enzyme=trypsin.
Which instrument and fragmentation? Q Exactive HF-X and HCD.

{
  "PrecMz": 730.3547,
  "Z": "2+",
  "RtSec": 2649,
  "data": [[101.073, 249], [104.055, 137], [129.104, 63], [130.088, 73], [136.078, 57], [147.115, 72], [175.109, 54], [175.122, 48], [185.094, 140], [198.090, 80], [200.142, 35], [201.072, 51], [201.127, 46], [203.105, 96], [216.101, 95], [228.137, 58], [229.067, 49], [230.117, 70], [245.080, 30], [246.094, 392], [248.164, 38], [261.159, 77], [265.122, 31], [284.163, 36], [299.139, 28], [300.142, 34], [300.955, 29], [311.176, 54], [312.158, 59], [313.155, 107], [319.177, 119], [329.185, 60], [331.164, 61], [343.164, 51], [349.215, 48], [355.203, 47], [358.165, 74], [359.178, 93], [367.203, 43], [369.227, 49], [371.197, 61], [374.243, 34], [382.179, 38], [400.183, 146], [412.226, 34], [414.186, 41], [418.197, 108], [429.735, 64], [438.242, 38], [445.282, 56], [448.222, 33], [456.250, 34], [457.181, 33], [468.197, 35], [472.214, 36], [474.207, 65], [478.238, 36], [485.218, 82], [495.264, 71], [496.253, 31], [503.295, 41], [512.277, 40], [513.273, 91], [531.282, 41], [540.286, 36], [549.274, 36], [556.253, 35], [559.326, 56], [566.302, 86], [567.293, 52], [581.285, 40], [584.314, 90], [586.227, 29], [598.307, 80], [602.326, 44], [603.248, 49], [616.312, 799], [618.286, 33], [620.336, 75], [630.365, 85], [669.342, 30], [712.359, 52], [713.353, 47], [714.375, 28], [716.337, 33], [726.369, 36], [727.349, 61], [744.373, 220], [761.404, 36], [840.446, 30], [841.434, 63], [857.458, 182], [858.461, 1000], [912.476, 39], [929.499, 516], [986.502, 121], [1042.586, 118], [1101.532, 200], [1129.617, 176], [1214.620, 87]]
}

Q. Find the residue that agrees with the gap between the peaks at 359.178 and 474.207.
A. Gap 115.029: asparagine (N) with deamidation, residue mass 115.027.

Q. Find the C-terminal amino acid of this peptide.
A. Arginine [R].

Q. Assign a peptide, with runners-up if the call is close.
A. MNLN[+0.9840]ELQPAEGSR (high)

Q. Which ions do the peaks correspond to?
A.
* 616.31 = y6
* 246.09 = b2
* 101.07 = imm Q
* 744.37 = y7
* 1101.53 = y10
* 857.46 = y8
* 104.06 = imm M
* 986.50 = y9
* 319.18 = y3
* 359.18 = b3
* 1214.62 = y11
* 598.31 = y6-H2O
* 358.17 = internal-LN[+0.9840]E
* 474.21 = b4
* 371.20 = internal-ELQ
* 727.35 = y7-NH3
* 343.16 = internal-NLN[+0.9840]
* 229.07 = b2-NH3
* 603.25 = b5
* 175.12 = y1
* 726.37 = y7-H2O
* 448.22 = y4
* 457.18 = b4-NH3
* 716.34 = b6
* 586.23 = b5-NH3

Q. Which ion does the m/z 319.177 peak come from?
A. It is y3 at m/z 319.177: the last 3 residues (GSR), charge 1+.